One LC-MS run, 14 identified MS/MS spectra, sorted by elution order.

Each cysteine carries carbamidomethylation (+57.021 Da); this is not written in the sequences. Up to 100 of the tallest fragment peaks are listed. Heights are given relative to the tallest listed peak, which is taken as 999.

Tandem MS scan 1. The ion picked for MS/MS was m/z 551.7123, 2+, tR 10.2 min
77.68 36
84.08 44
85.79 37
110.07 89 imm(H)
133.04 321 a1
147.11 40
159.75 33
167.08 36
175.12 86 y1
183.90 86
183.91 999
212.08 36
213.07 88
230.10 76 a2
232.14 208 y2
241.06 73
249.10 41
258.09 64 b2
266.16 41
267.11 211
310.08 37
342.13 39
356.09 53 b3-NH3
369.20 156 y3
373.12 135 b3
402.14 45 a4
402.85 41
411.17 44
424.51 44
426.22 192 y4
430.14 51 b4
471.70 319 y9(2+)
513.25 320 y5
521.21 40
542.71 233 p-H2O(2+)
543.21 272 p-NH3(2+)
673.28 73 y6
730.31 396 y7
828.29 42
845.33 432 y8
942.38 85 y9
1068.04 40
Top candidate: CPN[Deamidated]GCSGHGR
Reliability: very high, 99%

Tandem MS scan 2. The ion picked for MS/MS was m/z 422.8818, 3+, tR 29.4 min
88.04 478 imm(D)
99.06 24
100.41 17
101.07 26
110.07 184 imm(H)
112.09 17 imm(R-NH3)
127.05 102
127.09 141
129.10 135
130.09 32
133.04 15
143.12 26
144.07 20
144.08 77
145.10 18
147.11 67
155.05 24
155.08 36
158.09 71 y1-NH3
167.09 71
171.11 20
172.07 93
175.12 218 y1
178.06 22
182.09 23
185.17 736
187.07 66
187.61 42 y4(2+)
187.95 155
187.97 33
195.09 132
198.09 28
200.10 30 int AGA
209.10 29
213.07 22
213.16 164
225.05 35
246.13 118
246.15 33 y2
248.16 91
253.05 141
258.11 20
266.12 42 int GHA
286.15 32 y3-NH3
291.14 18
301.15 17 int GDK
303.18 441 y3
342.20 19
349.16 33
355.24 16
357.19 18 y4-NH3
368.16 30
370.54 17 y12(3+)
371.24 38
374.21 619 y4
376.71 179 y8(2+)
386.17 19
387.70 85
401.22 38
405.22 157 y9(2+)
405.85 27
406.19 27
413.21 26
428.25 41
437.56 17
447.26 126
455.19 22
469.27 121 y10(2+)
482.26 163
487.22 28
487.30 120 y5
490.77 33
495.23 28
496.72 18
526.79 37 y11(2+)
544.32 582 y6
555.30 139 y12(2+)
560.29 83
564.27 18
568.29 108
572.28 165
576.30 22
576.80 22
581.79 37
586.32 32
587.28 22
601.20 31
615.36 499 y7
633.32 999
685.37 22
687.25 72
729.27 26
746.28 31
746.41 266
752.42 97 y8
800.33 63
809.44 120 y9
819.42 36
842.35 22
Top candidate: [Carbamyl]-NGDKGHAGLAGAR
Reliability: high, 95%

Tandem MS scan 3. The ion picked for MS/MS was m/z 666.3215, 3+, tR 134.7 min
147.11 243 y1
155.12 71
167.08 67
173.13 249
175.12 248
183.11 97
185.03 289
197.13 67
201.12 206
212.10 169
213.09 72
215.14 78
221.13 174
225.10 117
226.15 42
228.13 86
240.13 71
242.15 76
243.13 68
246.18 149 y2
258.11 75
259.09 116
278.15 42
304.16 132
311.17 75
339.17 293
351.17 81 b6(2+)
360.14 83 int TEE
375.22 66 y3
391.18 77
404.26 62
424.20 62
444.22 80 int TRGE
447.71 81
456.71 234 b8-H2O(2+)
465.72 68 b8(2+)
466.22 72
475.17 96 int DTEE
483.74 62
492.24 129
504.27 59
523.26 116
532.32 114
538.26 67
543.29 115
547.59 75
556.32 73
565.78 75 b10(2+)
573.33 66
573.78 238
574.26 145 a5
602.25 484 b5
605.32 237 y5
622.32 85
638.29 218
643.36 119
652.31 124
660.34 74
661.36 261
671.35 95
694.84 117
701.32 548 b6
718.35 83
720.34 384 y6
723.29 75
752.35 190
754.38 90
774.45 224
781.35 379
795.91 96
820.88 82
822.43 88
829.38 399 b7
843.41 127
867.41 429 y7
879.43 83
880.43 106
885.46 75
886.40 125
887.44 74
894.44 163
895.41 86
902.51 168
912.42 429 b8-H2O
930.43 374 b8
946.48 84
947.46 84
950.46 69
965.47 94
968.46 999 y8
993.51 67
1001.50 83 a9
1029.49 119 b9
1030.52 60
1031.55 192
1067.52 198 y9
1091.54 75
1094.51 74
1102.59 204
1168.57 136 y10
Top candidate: [Carbamyl]-DTRGEVQTVTFDTEEVK
Reliability: very high, 99%

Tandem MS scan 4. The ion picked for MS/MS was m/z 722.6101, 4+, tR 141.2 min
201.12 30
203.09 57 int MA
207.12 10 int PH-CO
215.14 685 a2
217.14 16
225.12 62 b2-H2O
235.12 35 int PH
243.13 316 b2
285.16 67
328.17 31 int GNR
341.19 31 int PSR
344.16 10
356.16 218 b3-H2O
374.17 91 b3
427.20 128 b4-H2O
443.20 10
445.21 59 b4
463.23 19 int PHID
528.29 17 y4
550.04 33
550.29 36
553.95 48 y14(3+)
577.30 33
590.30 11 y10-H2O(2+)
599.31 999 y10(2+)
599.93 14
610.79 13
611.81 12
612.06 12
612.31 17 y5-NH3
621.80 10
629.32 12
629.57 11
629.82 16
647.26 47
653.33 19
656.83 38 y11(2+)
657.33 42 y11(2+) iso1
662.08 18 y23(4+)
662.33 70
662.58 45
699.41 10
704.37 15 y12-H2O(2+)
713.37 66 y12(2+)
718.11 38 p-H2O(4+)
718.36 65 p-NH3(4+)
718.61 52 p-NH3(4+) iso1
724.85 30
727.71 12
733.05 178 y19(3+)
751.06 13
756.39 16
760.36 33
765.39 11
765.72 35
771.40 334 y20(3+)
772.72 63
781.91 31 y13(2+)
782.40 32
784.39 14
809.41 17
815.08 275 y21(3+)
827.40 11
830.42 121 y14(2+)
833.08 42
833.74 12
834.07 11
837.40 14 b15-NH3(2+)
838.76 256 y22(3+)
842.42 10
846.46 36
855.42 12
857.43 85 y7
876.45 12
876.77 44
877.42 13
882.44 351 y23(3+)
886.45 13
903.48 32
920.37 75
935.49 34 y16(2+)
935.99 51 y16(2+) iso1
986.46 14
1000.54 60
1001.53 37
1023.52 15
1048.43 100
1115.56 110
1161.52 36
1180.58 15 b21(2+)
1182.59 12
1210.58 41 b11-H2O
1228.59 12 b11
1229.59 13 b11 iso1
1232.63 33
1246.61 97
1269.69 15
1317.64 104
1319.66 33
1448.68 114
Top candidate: EIMAMN[Deamidated]GNRPIPHIDPSRPMTPQQR
Reliability: high, 85%
Runners-up: EIMAMNGN[Deamidated]RPIPHIDPSRPMTPQQR (very low, 10%)

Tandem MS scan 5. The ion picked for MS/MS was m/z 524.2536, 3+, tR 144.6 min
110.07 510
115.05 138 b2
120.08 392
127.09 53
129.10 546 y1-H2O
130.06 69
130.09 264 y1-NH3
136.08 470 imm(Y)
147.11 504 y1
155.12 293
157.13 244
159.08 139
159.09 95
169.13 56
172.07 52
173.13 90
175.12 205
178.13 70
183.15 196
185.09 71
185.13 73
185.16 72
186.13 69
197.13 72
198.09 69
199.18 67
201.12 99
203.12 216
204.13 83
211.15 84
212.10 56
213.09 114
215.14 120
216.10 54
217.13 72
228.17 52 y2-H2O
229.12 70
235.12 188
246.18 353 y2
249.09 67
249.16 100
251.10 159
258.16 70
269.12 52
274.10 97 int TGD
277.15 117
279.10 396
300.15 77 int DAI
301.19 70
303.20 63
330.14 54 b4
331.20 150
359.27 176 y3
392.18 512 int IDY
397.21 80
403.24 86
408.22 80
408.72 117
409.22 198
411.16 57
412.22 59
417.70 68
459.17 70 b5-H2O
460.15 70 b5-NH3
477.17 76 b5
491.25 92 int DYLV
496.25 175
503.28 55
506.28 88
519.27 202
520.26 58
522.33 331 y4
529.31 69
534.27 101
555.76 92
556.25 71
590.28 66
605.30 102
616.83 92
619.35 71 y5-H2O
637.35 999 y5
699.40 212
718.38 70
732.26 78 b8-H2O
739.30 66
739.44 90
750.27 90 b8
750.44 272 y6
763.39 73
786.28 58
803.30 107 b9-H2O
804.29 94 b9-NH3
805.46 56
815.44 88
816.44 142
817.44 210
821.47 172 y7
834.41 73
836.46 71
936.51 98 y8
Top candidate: GGNTM[Oxidation]TGDAIDYLVK
Reliability: very high, 99%

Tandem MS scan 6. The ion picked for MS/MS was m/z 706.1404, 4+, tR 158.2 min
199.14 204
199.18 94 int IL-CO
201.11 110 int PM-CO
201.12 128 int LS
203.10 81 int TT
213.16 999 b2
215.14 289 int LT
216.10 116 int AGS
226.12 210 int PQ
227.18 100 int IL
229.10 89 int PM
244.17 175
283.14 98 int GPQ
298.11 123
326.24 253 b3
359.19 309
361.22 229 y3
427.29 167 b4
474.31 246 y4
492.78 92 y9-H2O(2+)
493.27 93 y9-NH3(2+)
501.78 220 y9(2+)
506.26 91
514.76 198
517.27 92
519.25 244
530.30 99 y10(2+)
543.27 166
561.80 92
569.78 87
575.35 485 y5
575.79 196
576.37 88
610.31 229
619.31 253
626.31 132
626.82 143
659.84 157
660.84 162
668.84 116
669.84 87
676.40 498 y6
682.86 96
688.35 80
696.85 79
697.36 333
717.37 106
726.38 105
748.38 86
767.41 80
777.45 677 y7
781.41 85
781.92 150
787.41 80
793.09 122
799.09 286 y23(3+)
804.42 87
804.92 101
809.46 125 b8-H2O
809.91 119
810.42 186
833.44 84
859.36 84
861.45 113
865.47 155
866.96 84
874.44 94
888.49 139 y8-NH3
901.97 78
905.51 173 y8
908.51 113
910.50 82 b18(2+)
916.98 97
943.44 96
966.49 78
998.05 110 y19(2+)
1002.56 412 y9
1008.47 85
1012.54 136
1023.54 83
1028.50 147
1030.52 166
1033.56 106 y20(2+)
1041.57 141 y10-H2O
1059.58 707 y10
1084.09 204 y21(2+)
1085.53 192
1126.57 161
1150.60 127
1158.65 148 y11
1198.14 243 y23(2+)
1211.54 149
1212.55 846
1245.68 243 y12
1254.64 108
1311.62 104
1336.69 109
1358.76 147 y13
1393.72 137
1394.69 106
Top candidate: VILTPMTAGSRQHALSVGPQTTTLSVR
Reliability: very high, 99%

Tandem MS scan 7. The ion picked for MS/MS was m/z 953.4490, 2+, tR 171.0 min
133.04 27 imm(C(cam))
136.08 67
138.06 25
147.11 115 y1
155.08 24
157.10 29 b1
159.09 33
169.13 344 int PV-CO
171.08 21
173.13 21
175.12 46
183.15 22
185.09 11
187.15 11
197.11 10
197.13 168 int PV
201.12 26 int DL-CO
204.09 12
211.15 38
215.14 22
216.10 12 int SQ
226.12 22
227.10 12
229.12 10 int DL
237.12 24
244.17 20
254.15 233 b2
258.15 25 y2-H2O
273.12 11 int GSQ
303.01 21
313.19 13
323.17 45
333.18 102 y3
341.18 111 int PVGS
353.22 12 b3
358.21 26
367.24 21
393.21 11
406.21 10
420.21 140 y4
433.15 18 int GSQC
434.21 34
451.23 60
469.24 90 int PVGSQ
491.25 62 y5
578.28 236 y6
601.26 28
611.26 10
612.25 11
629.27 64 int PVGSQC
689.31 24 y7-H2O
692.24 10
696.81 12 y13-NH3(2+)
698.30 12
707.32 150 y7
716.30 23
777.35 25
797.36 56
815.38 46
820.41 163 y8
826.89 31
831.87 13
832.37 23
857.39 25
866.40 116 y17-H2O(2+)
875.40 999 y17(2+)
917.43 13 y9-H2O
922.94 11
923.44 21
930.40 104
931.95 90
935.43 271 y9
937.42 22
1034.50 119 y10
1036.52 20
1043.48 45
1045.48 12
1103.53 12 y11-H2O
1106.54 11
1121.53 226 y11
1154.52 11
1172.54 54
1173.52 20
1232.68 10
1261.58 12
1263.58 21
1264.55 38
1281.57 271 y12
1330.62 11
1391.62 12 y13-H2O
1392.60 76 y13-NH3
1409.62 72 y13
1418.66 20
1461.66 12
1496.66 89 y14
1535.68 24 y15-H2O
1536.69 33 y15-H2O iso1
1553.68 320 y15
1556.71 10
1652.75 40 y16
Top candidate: [Carbamyl]-LPVGSQCSVDLESASGEK
Reliability: very high, 99%

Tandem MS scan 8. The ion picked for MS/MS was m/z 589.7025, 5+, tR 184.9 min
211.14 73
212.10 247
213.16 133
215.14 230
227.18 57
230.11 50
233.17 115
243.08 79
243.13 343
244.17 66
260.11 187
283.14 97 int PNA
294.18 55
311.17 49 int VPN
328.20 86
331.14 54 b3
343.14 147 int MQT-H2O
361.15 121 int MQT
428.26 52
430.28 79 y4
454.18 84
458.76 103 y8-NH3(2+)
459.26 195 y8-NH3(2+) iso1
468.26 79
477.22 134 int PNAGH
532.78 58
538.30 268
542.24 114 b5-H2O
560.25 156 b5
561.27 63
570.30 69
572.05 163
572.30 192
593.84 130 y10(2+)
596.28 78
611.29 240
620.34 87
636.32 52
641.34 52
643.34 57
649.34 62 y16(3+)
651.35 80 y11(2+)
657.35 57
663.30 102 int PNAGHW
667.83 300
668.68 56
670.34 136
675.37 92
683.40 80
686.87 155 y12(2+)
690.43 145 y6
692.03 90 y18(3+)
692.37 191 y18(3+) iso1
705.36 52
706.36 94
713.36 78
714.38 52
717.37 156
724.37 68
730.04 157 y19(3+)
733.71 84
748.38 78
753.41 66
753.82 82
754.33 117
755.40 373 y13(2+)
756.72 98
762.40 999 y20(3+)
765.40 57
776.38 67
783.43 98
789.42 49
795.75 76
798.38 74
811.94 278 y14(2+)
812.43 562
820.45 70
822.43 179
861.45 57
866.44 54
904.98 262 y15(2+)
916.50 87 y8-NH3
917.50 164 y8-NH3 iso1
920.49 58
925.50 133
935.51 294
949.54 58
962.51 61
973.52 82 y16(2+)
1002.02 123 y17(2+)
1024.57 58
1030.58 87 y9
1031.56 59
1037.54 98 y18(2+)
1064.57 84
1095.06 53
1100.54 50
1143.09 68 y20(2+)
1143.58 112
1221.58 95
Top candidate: AQMQTVPNAGHWIHADRPQDFIAAIR as its M+1 isotope
Reliability: high, 90%

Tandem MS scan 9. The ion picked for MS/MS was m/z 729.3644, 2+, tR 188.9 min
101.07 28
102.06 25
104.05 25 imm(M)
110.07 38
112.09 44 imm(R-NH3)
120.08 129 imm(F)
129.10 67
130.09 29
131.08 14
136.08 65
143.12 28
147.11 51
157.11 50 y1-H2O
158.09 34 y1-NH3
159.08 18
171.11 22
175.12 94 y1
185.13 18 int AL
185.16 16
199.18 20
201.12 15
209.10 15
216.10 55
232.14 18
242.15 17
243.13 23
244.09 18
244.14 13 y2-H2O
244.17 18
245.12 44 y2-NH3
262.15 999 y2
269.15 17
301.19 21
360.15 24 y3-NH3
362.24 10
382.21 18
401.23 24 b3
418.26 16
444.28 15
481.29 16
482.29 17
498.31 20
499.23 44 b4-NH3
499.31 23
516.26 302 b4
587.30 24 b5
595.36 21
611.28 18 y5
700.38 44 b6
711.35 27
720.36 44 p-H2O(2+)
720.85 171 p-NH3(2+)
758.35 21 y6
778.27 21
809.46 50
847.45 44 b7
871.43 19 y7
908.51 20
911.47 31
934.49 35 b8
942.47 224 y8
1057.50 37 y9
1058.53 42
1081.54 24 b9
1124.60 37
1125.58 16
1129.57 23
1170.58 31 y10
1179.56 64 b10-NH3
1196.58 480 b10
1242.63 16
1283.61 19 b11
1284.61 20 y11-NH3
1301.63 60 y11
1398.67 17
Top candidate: RMIDALFSFDSR
Reliability: very high, 99%

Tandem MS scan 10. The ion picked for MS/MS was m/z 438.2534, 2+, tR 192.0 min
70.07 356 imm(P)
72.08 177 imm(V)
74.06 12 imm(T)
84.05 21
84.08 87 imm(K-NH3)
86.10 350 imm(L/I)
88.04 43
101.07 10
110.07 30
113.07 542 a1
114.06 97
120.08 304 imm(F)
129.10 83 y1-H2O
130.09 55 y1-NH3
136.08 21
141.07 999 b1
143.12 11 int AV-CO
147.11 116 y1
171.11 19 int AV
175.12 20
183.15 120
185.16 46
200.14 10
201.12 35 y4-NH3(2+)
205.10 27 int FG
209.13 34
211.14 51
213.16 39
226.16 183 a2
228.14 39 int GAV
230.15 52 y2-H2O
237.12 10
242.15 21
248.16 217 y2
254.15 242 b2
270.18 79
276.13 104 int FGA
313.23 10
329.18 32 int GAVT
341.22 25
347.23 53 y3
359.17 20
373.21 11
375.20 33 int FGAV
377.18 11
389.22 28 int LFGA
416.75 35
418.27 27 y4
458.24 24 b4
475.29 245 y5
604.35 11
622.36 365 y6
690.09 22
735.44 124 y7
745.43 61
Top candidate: [Carbamyl]-PLFGAVTK
Reliability: very high, 99%

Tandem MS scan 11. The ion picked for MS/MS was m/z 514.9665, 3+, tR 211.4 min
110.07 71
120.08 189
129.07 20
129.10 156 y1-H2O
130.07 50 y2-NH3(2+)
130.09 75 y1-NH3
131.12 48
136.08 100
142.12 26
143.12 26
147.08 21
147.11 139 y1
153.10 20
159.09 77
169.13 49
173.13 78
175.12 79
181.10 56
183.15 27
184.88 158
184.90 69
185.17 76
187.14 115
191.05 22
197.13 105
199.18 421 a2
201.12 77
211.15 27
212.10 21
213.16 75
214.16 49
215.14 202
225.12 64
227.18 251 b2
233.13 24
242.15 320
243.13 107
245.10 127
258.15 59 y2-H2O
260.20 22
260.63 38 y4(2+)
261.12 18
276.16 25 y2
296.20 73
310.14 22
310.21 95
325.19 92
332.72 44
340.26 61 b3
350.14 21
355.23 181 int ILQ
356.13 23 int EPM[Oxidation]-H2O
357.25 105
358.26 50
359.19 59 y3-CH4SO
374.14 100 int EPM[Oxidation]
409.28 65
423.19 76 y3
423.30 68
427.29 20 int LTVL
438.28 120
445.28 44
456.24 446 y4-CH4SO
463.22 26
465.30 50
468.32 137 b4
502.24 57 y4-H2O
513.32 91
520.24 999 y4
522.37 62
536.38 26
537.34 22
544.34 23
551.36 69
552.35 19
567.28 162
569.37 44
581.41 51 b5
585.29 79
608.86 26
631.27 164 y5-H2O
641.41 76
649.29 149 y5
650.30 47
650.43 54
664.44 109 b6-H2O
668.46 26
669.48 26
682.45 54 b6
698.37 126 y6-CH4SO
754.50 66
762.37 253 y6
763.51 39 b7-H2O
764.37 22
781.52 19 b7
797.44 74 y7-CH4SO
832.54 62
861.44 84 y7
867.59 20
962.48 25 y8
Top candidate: LILQLTVLEPM[Oxidation]EK
Reliability: very high, 99%

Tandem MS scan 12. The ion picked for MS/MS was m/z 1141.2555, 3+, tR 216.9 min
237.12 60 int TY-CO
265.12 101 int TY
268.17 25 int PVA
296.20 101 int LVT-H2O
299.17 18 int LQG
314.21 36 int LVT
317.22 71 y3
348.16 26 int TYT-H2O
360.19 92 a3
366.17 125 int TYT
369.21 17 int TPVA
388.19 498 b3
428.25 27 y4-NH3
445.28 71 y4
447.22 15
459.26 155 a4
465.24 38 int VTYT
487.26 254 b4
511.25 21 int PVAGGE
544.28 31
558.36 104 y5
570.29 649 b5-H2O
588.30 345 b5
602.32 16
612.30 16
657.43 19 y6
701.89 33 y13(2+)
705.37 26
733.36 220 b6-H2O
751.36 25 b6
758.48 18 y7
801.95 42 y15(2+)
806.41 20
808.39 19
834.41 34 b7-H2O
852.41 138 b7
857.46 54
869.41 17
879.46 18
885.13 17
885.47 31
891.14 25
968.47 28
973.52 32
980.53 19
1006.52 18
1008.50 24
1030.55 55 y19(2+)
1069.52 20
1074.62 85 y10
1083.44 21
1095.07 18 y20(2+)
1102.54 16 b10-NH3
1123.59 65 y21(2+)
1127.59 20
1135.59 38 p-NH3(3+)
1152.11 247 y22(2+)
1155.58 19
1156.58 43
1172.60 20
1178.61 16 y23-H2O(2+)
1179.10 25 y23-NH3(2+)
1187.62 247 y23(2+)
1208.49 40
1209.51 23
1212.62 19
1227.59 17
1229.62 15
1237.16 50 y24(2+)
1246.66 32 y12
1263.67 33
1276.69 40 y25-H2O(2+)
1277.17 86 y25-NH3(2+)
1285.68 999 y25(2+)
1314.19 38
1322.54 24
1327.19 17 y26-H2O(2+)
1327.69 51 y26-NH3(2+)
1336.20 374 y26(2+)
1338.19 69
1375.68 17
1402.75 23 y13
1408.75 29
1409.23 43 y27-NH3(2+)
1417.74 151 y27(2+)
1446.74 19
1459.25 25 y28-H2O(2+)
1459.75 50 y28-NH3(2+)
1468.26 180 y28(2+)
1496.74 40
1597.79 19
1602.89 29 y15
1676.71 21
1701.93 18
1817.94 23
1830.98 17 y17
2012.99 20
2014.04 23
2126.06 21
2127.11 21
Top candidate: [Gln->pyro-Glu]-QYLVTYTPVAGGETQEVTVRGDTTNTVLQGLK
Reliability: very high, 99%

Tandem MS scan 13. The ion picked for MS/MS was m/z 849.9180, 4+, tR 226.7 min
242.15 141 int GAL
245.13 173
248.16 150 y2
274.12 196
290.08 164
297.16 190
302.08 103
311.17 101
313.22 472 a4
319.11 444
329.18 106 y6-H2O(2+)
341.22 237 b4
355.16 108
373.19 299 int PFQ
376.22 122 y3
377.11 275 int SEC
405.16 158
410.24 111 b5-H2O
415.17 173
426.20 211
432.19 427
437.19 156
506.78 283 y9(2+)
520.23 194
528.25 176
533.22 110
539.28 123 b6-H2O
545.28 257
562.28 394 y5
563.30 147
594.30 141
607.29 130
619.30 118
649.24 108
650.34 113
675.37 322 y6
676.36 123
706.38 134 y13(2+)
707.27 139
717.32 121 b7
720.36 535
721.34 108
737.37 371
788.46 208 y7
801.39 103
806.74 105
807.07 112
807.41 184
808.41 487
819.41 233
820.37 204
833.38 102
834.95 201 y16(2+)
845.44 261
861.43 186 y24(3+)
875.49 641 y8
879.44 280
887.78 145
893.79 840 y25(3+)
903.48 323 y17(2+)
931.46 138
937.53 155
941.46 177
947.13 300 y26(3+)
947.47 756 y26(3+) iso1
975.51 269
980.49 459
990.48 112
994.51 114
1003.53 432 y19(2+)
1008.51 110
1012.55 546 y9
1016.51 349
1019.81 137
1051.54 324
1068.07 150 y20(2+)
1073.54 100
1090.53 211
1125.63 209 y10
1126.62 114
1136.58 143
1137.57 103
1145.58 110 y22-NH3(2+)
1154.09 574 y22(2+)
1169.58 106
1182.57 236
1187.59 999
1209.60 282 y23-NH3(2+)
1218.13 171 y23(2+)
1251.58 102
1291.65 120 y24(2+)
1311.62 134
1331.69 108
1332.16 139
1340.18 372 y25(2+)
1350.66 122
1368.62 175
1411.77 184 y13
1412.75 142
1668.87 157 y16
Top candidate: VGALSECPFQGDESIHSAVTNALHSILGEQTK as its M+1 isotope
Reliability: high, 90%

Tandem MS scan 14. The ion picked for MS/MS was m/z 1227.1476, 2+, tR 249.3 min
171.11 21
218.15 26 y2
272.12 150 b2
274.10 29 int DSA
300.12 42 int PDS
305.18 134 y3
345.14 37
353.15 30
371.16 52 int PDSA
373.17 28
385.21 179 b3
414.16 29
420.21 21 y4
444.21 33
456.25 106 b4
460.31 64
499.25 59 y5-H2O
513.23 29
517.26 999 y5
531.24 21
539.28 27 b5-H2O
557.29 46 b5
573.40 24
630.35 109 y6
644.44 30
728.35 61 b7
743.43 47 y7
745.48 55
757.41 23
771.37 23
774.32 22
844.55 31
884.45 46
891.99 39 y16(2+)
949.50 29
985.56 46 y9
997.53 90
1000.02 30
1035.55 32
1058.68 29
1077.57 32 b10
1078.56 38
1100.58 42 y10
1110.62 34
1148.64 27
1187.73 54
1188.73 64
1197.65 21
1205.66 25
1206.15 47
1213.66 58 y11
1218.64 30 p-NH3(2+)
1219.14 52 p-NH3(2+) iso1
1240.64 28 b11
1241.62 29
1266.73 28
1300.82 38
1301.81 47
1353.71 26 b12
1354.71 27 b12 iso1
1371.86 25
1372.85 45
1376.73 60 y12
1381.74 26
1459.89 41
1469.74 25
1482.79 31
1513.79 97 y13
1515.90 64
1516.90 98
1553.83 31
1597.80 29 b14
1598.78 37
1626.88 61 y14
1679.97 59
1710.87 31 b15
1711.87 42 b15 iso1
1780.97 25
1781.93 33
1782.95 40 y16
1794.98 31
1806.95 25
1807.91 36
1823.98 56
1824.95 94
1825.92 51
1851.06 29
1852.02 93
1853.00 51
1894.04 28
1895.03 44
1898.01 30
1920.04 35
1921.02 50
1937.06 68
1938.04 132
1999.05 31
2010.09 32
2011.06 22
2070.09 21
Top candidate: [Carbamyl]-DILATNGVIHYIDELLIPDSAK
Reliability: very high, 99%

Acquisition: The sample derives from Homo sapiens. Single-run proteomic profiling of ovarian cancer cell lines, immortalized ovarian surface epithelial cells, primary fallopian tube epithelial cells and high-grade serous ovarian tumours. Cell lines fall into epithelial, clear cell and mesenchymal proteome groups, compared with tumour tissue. Recorded for this sample: material: high-grade serous ovarian tumour tissue; clinical group: high-grade serous ovarian cancer. Digestion: trypsin. Frag. method: HCD.